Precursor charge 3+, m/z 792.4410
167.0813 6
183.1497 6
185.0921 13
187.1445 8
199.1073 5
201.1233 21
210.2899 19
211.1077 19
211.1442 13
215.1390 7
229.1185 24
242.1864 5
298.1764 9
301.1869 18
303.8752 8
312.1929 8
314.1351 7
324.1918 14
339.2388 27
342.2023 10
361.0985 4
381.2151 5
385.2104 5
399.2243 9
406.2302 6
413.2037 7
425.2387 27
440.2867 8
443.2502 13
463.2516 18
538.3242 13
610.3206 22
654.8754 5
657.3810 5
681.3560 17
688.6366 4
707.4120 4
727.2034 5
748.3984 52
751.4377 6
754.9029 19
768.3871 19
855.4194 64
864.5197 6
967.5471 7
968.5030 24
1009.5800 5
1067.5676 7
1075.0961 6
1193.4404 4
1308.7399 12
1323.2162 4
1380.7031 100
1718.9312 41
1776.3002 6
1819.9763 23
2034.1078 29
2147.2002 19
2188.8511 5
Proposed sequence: [+26.0157]-TTLTLTPLKPTDVLSSAFGGTTK
Match confidence: 0.85
Other candidates: none of these, 0.15
Bonds covered: 15 of 22
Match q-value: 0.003
Species: Nitrososphaera viennensis
Precursor neutral mass: 2374.301 Da
Ion assignments:
167.0813 6 ?
183.1497 6 internal PL-CO
185.0921 13 ?
187.1445 8 internal TL-CO
199.1073 5 internal TP
201.1233 21 a_2+
210.2899 19 ?
211.1077 19 b_2-H2O+
211.1442 13 internal PL
215.1390 7 internal TL
229.1185 24 b_2+
242.1864 5 internal LK
298.1764 9 ?
301.1869 18 ?
303.8752 8 ?
312.1929 8 internal LTP
314.1351 7 internal PTD
324.1918 14 b_3-H2O+
339.2388 27 internal PLK
342.2023 10 b_3+
361.0985 4 ?
381.2151 5 ?
385.2104 5 ?
399.2243 9 ?
406.2302 6 y_4+
413.2037 7 internal PTDV
425.2387 27 b_4-H2O+
440.2867 8 internal TPLK
443.2502 13 b_4+
463.2516 18 y_5+
538.3242 13 b_5-H2O+
610.3206 22 y_6+
654.8754 5 b_12++
657.3810 5 b_6+
681.3560 17 y_7+
688.6366 4 ?
707.4120 4 ?
727.2034 5 ?
748.3984 52 ?
751.4377 6 ?
754.9029 19 y_15++
768.3871 19 y_8+
855.4194 64 y_9+
864.5197 6 ?
967.5471 7 ?
968.5030 24 y_10+
1009.5800 5 ?
1067.5676 7 y_11+
1075.0961 6 ?
1193.4404 4 ?
1308.7399 12 b_12+
1323.2162 4 ?
1380.7031 100 y_14+
1718.9312 41 y_17+
1776.3002 6 ?
1819.9763 23 y_18+
2034.1078 29 y_20+
2147.2002 19 y_21+
2188.8511 5 ?

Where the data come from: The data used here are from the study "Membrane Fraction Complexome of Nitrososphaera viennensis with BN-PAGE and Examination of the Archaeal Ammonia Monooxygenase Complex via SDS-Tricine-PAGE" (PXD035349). Sample source (organism): Nitrososphaera viennensis EN76. Experimental condition: strain: EN76; material: membrane fraction; medium: freshwater medium with ammonium chloride and pyruvate; setting: continuous bioreactor culture; extract: n-dodecyl-beta-D-maltoside solubilised membrane proteins, gel bands. Peptides were produced with trypsin as the protease. What were the spectra measured on? Q Exactive HF. Note that fragments of known charge are reported as if singly charged.